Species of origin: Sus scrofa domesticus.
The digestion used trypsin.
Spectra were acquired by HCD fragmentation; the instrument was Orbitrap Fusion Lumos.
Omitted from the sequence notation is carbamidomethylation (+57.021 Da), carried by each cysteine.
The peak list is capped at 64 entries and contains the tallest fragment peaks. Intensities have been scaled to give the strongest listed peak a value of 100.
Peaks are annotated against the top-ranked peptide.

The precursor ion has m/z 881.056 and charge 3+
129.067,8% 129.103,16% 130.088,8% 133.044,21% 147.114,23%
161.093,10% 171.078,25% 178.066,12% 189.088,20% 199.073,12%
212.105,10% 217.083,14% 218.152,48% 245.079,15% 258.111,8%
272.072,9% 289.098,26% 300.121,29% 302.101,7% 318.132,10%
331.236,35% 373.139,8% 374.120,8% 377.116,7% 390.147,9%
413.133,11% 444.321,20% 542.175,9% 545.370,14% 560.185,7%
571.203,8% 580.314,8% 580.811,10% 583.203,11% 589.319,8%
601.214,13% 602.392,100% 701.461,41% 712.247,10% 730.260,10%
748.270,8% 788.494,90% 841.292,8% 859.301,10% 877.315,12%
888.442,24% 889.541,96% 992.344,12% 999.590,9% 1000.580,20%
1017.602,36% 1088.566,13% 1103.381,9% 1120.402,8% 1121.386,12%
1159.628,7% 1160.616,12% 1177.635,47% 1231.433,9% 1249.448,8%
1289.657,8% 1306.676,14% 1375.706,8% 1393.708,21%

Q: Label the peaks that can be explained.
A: 147.114 (y1 +K), 218.152 (y2 +A), 331.236 (y3 +L), 444.321 (y4 +L), 545.370 (y5 +T), 602.392 (y6 +G), 701.461 (y7 +V), 788.494 (y8 +S), 889.541 (y9 +T), 1017.602 (y10 +Q), 1177.635 (y11 +C), 589.319 (y11^2+), 1306.676 (y12 +E), 1393.708 (y13 +S), 189.088 (b2 +ST), 318.132 (b3 +E), 1120.402 (b10), 129.103 (y1-H2O), 130.088 (y1-NH3), 999.590 (y10-H2O), 1000.580 (y10-NH3), 1159.628 (y11-H2O), 1160.616 (y11-NH3), 580.314 (y11-H2O^2+), 580.811 (y11-NH3^2+), 1289.657 (y12-NH3), 1375.706 (y13-H2O), 171.078 (b2-H2O), 300.121 (b3-H2O), 601.214 (b6-NH3), 730.260 (b7-NH3), 859.301 (b8-NH3), 1103.381 (b10-NH3), 1231.433 (b11-NH3), 161.093 (a2), 199.073 (int. SE-H2O), 217.083 (int. SE), 245.079 (int. ED), 258.111 (int. EQ), 289.098 (int. CQ), 373.139 (int. DEQ), 374.120 (int. EED), 377.116 (int. SEC), 390.147 (int. CQT), 133.044 (C(cam) immonium)

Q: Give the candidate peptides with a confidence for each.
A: STENGEEEDEQSECQTSVGTLLAK (confident)

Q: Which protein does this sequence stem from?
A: Dual E2 ubiquitin-conjugating enzyme/E3 ubiquitin-protein ligase BIRC6 (A0A4X1TAP8), residues 4447 to 4470 (not unique: other genes encoding it, 19).

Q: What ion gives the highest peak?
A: m/z 602.392, ion y6, the last 6 residues (GTLLAK), charge 1+.